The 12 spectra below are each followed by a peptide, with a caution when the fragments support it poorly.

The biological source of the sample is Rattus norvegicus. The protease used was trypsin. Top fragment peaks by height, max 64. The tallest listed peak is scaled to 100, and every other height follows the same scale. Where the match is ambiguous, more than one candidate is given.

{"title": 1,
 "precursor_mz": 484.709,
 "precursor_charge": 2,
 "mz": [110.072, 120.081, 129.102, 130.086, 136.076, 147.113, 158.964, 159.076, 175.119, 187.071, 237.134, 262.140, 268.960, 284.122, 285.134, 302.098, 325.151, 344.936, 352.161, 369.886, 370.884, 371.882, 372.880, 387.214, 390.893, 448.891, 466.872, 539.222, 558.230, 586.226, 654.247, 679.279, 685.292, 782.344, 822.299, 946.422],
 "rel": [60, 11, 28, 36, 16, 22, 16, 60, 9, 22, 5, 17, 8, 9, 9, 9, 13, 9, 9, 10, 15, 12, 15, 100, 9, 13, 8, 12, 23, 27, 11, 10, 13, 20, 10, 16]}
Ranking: {"DADFHVDK and a sodium ion in place of a proton (+21.982 Da), position not fixed by the fragments": "90%"}
Precursor neutral mass: 967.403 Da
Explained peaks: imm. H at 110.072 | imm. F at 120.081 | y1-H2O at 129.102 | y1-NH3 at 130.086 | y1 at 147.113 | a2 at 159.076 | b2 at 187.071 | int HV at 237.134 | y2 at 284.122 | int FH at 285.134 | b3 at 302.098 | a5 at 558.230 | b5 at 586.226 | b6 at 685.292 | y6 at 782.344 | b7 at 822.299

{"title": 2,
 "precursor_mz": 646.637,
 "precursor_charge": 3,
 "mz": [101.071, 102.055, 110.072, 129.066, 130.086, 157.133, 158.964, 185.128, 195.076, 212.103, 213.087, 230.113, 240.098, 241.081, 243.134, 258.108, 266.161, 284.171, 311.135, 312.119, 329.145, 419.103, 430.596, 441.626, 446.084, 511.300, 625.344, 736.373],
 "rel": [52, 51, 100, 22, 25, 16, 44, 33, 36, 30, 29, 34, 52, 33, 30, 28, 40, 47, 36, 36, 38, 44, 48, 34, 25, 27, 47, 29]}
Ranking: {"QEALEEGDANQQNGGIHK": "90%"}
Mods: none; From protein: Lipoprotein(a) like 2, pseudogene (Lpal2, D3ZVB6); Precursor neutral mass: 1936.889 Da
Explained peaks: a1 at 101.071 | imm. E at 102.055 | imm. H at 110.072 | y1-NH3 at 130.086 | int AL-CO at 157.133 | int AL at 185.128 | a2 at 230.113 | b2-H2O at 240.098 | b2-NH3 at 241.081 | int LE at 243.134 | b2 at 258.108 | y2-H2O at 266.161 | y2 at 284.171 | b3-H2O at 311.135 | b3-NH3 at 312.119 | b3 at 329.145 | y5 at 511.300 | y6 at 625.344 | y7-NH3 at 736.373

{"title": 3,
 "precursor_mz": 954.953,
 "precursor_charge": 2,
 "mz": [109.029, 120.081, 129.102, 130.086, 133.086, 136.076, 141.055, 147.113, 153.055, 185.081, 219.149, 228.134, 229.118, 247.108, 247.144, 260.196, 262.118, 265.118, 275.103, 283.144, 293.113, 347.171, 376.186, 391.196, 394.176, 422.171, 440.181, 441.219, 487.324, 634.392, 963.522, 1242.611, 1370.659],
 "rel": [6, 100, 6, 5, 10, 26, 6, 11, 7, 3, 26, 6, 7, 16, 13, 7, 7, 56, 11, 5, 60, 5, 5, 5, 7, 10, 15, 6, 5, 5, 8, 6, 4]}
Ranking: {"EYFVEYDGGNTFNILK": "99%"}
Mods: none; Precursor neutral mass: 1907.891 Da
Explained peaks: imm. F at 120.081 | y1-H2O at 129.102 | y1-NH3 at 130.086 | imm. Y at 136.076 | y1 at 147.113 | int FV-CO at 219.149 | int NI at 228.134 | int VE at 229.118 | int FV at 247.144 | y2 at 260.196 | int FN at 262.118 | a2 at 265.118 | b2-H2O at 275.103 | b2 at 293.113 | int FVE at 376.186 | b3-H2O at 422.171 | b3 at 440.181 | y4 at 487.324 | y5 at 634.392 | y9 at 963.522 | y12 at 1370.659

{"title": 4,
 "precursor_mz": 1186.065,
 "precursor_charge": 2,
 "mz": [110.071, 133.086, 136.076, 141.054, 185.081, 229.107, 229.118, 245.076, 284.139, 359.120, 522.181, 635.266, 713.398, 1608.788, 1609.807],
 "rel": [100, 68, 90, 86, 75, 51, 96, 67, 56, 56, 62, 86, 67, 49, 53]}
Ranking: {"LDENYQPWGSEPELPLHTVF": "60%"}
Precursor neutral mass: 2370.115 Da
Explained peaks: imm. H at 110.071 | imm. Y at 136.076 | b2 at 229.118 | int DE at 245.076 | int PW at 284.139 | int DEN at 359.120 | int DENY at 522.181 | b5 at 635.266 | y6 at 713.398 | y14 at 1608.788

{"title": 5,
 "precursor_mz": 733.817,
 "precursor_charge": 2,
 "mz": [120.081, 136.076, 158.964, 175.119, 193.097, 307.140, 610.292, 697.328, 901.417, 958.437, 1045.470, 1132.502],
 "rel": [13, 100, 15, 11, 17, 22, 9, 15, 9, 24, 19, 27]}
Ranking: {"GGGYSSGGFSGGSFSR": "90%"}
Mods: none; From protein: Keratin, type I cytoskeletal 10 (Krt10, Q6IFW6); Precursor neutral mass: 1465.619 Da
Explained peaks: imm. F at 120.081 | imm. Y at 136.076 | y1 at 175.119 | y6 at 610.292 | y7 at 697.328 | y9 at 901.417 | y10 at 958.437 | y11 at 1045.470 | y12 at 1132.502

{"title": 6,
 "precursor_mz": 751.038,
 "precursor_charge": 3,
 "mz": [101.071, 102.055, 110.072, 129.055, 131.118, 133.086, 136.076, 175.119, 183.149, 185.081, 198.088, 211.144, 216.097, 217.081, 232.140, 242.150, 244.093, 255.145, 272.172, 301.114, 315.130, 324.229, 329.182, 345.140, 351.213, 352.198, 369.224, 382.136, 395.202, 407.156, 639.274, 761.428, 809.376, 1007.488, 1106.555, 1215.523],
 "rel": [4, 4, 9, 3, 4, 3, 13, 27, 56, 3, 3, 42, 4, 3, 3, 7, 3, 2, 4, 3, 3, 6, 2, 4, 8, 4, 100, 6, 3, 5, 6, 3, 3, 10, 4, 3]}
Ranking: {"PIIQSEYGADAVSGLHEDPPR": "90%"}
Mods: none; From protein: Beta-glucuronidase (Gusb, P06760); Precursor neutral mass: 2250.092 Da
Explained peaks: imm. Q at 101.071 | imm. E at 102.055 | imm. H at 110.072 | imm. Y at 136.076 | y1 at 175.119 | a2 at 183.149 | int QS-H2O at 198.088 | b2 at 211.144 | int QS at 216.097 | int SE at 217.081 | int IQ at 242.150 | int GAD at 244.093 | y2-NH3 at 255.145 | y2 at 272.172 | int GADA at 315.130 | b3 at 324.229 | int IQS at 329.182 | int QSE at 345.140 | y3-H2O at 351.213 | y3-NH3 at 352.198 | y3 at 369.224 | int HED at 382.136 | int SGLH at 395.202 | int YGAD at 407.156 | y9 at 1007.488 | y10 at 1106.555

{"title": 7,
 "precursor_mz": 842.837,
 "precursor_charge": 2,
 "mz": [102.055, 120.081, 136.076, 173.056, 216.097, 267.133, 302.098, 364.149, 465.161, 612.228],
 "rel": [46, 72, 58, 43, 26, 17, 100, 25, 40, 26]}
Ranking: {"DGEYFVEYDGENTF": "90%"}
Mods: none; Precursor neutral mass: 1683.659 Da
Explained peaks: imm. E at 102.055 | imm. F at 120.081 | imm. Y at 136.076 | b2 at 173.056 | int NT at 216.097 | y2 at 267.133 | b3 at 302.098 | y3-NH3 at 364.149 | b4 at 465.161 | b5 at 612.228

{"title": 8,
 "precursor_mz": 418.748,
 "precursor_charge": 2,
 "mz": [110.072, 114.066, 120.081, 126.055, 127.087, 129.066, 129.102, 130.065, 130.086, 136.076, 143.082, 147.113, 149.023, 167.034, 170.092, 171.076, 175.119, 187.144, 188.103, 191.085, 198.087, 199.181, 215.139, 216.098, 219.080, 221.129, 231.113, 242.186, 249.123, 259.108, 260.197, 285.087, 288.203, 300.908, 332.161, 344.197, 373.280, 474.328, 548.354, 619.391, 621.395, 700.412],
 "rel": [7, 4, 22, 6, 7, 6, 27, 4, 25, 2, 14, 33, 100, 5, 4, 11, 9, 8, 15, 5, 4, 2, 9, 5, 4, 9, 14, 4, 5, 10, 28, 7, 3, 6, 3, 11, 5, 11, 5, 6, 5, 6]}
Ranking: {"NTFTILK": "99%"}
Mods: none; Precursor neutral mass: 835.481 Da
Explained peaks: imm. F at 120.081 | y1-H2O at 129.102 | y1-NH3 at 130.086 | y1 at 147.113 | a2 at 188.103 | b2-H2O at 198.087 | b2 at 216.098 | y2-H2O at 242.186 | y2 at 260.197 | y3 at 373.280 | y4 at 474.328 | y5 at 621.395

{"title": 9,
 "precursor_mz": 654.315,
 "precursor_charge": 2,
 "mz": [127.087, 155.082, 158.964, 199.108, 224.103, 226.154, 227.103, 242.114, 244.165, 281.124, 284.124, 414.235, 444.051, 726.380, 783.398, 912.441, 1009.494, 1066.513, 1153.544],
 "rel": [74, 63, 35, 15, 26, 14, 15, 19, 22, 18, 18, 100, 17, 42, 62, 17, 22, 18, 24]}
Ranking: {"GPPGESGAAGPSGPIG": "40%"}
Precursor neutral mass: 1306.615 Da
Explained peaks: a2 at 127.087 | b2 at 155.082 | int GPS-H2O at 224.103 | int GPS at 242.114 | int PGE at 284.124 | y9 at 726.380 | y10 at 783.398 | y14 at 1153.544

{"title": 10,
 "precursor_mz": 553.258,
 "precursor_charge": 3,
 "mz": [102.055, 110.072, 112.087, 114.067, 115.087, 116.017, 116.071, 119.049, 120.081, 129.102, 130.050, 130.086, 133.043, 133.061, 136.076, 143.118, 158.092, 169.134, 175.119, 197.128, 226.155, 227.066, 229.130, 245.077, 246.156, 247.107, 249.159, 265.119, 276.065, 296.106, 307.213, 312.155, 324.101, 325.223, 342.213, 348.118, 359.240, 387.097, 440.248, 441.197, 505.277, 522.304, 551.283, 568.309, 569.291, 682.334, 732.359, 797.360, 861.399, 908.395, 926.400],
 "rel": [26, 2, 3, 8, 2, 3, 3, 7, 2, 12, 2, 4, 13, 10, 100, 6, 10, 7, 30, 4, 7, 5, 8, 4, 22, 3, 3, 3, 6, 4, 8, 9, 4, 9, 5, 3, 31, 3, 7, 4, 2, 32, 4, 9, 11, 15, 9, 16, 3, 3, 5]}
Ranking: {"KPVDQ[Deamidated]YEDC[Carbamidomethyl]YLAR": "95%"}
Mods: deamidation on Q5 and carbamidomethylation on C9; Precursor neutral mass: 1656.752 Da
Explained peaks: imm. E at 102.055 | imm. R-NH3 at 112.087 | imm. C(cam) at 133.043 | imm. Y at 136.076 | y1-NH3 at 158.092 | int PV-CO at 169.134 | y1 at 175.119 | int PV at 197.128 | b2 at 226.155 | y2-NH3 at 229.130 | int DQ[Deamidated] at 245.077 | y2 at 246.156 | int DC[Carbamidomethyl] at 276.065 | int C[Carbamidomethyl]Y-CO at 296.106 | b3-H2O at 307.213 | int PVD at 312.155 | int C[Carbamidomethyl]Y at 324.101 | b3 at 325.223 | y3-NH3 at 342.213 | y3 at 359.240 | b4 at 440.248 | int PVDQ[Deamidated] at 441.197 | y4-NH3 at 505.277 | y4 at 522.304 | b5-H2O at 551.283 | b5 at 569.291 | y5 at 682.334 | b6 at 732.359 | y6 at 797.360 | b7 at 861.399 | y7-H2O at 908.395 | y7 at 926.400

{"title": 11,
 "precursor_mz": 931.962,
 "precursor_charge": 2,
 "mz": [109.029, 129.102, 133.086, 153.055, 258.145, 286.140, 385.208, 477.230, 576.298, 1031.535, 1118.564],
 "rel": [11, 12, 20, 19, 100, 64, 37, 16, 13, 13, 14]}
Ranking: {"GDIVMTQSPSSLAVSAGDK": "90%"}
Mods: none; From protein: Ig-like domain-containing protein (A0ABK0L243); Precursor neutral mass: 1861.909 Da
Explained peaks: y1-H2O at 129.102 | a3 at 258.145 | b3 at 286.140 | b4 at 385.208 | y5 at 477.230 | y6 at 576.298 | y11 at 1031.535 | y12 at 1118.564

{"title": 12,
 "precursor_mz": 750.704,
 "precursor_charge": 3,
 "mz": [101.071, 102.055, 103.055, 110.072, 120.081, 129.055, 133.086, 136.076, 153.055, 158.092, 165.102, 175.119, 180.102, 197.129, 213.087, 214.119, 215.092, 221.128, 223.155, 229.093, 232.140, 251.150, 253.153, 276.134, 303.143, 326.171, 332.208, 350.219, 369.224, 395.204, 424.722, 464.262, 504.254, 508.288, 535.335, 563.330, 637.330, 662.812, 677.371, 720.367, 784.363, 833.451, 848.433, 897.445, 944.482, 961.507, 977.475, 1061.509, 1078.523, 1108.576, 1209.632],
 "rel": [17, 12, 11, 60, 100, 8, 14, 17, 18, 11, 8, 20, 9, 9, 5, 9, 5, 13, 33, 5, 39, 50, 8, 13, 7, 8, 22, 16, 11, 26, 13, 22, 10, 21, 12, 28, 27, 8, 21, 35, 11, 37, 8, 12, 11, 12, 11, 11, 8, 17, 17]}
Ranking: {"HLVNVNNGETFQLM[Oxidation]ELYGR": "99%"}
Mods: oxidation on M14; From protein: Alpha-2u globulin (Obp3, Q63213); Precursor neutral mass: 2249.090 Da
Explained peaks: imm. Q at 101.071 | imm. E at 102.055 | imm. H at 110.072 | imm. F at 120.081 | imm. Y at 136.076 | y1-NH3 at 158.092 | y1 at 175.119 | int VN at 214.119 | a2 at 223.155 | int NN at 229.093 | y2 at 232.140 | b2 at 251.150 | int FQ at 276.134 | b3-H2O at 332.208 | b3 at 350.219 | y3 at 395.204 | b8 2+ at 424.722 | b4 at 464.262 | y8-H2O 2+ at 504.254 | y4 at 508.288 | a5 at 535.335 | b5 at 563.330 | y5 at 637.330 | b6 at 677.371 | y6-CH4SO at 720.367 | y6 at 784.363 | y7-CH4SO at 833.451 | b8 at 848.433 | y7 at 897.445 | y8-CH4SO at 961.507 | b9 at 977.475 | b10-NH3 at 1061.509 | b10 at 1078.523 | y9-CH4SO at 1108.576 | y10-CH4SO at 1209.632